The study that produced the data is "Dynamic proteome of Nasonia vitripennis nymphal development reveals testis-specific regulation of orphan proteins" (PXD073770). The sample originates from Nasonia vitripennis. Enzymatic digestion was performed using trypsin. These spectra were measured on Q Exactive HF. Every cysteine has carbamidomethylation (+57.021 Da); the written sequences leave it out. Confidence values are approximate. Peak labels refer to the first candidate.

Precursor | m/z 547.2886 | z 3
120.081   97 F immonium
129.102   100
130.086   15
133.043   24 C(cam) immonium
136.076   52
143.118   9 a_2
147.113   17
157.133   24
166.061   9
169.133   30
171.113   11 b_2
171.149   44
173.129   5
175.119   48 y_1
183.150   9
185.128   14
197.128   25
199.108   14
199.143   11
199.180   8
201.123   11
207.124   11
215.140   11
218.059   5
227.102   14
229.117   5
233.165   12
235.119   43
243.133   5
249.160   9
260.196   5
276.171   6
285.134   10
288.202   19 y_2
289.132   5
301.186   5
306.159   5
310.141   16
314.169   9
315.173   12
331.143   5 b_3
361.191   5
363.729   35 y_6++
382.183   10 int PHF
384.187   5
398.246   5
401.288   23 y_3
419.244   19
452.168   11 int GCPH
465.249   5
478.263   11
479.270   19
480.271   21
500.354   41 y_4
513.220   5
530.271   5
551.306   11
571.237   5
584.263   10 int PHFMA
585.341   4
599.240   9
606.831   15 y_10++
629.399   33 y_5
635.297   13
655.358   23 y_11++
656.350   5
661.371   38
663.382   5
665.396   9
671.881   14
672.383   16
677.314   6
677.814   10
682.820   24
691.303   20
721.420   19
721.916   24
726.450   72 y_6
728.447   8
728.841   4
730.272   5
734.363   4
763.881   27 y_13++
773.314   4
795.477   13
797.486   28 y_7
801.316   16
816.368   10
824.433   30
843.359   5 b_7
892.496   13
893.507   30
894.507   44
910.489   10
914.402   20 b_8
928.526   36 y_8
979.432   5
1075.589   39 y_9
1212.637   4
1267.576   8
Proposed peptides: {"IGCPHFMAPEVILR": "99%"}
Monoisotopic mass: 1638.8374 Da | Intensity explained: 37% | Backbone bonds with an ion: 13 of 13 | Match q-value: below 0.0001
Another precursor seems to contribute: FKPPDACYIELMR [z=3] - 276.17 b_2; 306.16 y_2; 419.24 y_3; 661.37 y_5; 816.37 b_7; 824.43 y_6; 979.43 b_8; 1267.58 y_10